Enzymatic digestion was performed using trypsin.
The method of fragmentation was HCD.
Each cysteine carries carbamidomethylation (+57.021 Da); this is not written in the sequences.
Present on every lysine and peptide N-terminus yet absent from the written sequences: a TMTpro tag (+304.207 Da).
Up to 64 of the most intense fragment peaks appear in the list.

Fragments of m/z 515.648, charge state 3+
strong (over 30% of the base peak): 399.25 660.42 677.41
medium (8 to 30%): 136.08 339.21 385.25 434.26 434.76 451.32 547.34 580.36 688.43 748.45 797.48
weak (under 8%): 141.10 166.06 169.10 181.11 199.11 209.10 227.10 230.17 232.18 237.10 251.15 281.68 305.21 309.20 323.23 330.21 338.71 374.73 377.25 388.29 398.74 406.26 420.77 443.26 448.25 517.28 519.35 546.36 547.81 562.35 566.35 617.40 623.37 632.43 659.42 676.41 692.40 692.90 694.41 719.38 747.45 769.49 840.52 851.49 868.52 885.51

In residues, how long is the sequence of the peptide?
Residues: 8.

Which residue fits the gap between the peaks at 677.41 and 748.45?
The peaks are 71.04 apart, matching alanine (A) with residue mass 71.04.

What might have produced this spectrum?
1. EILHAPEK	near certain

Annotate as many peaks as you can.
141.10	AP-CO internal
169.10	AP internal
181.11	HA-CO internal
199.11	PE-CO internal
209.10	HA internal
227.10	PE internal
251.15	LH internal
281.68	y(2)-H2O++
305.21	intact tag
330.21	y(3)-H2O++
339.21	y(3)++
374.73	y(4)++
399.25	b(4)++
406.26	a(1)
434.26	b(1)
434.76	b(5)++
443.26	y(5)++
451.32	y(1)
519.35	a(2)
547.34	b(2)
547.81	b(7)++
562.35	y(2)-H2O
580.36	y(2)
632.43	a(3)
660.42	b(3)
677.41	y(3)
748.45	y(4)
769.49	a(4)
797.48	b(4)
840.52	a(5)
868.52	b(5)
885.51	y(5)

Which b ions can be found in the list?
b1, b2, b3, b4, b5 and b7.